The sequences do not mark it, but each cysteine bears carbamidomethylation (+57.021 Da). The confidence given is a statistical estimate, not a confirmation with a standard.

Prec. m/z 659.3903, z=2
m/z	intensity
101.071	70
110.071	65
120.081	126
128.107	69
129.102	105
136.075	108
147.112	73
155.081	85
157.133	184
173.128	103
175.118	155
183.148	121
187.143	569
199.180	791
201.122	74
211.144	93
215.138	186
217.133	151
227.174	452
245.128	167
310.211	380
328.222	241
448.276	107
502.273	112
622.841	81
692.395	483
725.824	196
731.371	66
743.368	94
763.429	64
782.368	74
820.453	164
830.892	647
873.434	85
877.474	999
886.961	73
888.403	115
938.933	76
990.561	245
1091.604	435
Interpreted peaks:
y1 +K 147.112
y4 +STL 448.276
y6 +PF 692.395
y7 +A 763.429
y8 +G 820.453
y9 +G 877.474
y10 +I 990.561
y11 +T 1091.604
b2 +LI 227.174
b3 +T 328.222
y1-18 129.102
b3-18 310.211
a2 199.180
internal-IT-28 187.143
internal-IT 215.138
internal-PF-28 217.133
internal-PF 245.128
imm(F) 120.081
Top hit: LITIGGAPFSTLK
Reliability: 0.99
Chemical formula: C62H104N14O17
Cleavages seen: 8 of 12
Precursor neutral mass: 1316.766 Da
Residues the ladder does not order: P8-F9, S10-L12

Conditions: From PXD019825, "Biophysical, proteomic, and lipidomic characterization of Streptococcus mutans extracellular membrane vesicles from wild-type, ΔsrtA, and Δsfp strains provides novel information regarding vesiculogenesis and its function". The sample material stems from Streptococcus mutans serotype C. Conditions of this sample: material: cytoplasmic membrane; medium: Terleckyj defined medium; genotype: srtA deletion. Digestion enzyme: trypsin. Measurements were performed with Q Exactive HF as the instrument.